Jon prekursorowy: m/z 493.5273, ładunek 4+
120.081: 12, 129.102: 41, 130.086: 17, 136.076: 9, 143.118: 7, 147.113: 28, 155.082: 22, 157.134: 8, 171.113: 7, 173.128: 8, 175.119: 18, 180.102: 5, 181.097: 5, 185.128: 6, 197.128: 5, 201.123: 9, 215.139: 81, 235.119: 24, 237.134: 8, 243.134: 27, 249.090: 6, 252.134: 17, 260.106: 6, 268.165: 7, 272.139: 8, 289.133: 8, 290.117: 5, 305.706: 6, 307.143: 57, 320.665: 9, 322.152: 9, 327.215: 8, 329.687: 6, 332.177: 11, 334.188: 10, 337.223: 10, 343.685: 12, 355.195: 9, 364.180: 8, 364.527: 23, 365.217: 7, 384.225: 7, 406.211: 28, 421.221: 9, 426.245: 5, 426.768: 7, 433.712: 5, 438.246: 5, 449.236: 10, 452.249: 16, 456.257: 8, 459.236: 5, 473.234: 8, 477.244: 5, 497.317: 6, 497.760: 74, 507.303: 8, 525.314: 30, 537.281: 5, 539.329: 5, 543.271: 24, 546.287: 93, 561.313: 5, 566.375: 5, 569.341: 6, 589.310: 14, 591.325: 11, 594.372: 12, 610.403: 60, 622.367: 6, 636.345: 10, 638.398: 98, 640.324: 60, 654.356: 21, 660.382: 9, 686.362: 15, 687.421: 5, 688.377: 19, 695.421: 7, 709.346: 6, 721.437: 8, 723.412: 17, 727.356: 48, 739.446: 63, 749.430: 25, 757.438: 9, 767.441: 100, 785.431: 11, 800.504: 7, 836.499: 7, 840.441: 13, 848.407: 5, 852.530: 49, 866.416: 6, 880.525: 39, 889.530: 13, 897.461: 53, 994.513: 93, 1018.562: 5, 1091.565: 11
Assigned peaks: 129.10 (y1-H2O+) | 130.09 (y1-NH3+) | 143.12 (internal-GL-CO) | 147.11 (y1+) | 155.08 (internal-PG) | 171.11 (internal-GL) | 173.13 (internal-IS-CO) | 201.12 (internal-IS) | 215.14 (a2+) | 235.12 (internal-PH) | 237.13 (internal-HV) | 243.13 (b2+) | 252.13 (internal-PPG) | 260.11 (internal-VC(cam)) | 268.17 (internal-PGI) | 272.14 (y4++) | 289.13 (y2-H2O+) | 290.12 (y2-NH3+) | 307.14 (y2+) | 320.67 (y5++) | 322.15 (internal-SPH) | 327.22 (internal-GLR) | 332.18 (y9+++) | 334.19 (internal-PHV) | 355.20 (internal-PGIS) | 364.18 (y6++) | 364.53 (y10+++) | 365.22 (internal-IPPG) | 384.23 (b7++) | 406.21 (y3+) | 421.22 (internal-SPHV) | 449.24 (y8++) | 452.25 (internal-PPGIS) | 456.26 (internal-EGLR) | 497.76 (y9++) | 537.28 (y10-H2O++) | 543.27 (y4+) | 546.29 (y10++) | 569.34 (b5+) | 589.31 (internal-PGISPH) | 640.32 (y5+) | 709.35 (y6-H2O+) | 727.36 (y6+) | 739.45 (a7+) | 749.43 (b7-H2O+) | 767.44 (b7+) | 840.44 (y7+) | 852.53 (a8+) | 880.53 (b8+) | 897.46 (y8+) | 994.51 (y9+) | 1091.57 (y10+)
Candidates:
  LEGLRPTIPPGISPHVC(cam)K [0.99]
PTMs: carbamidomethylation on C17 | Calculated mass: 1970.0772 Da | Matched intensity: 70% | Organism: Homo sapiens | Neutral mass: 1970.080 Da | Order not shown by the fragments: L1-E2, G3-R5, P6-T7

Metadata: Species of origin: Homo sapiens. The technique used to fragment the peptides was HCD.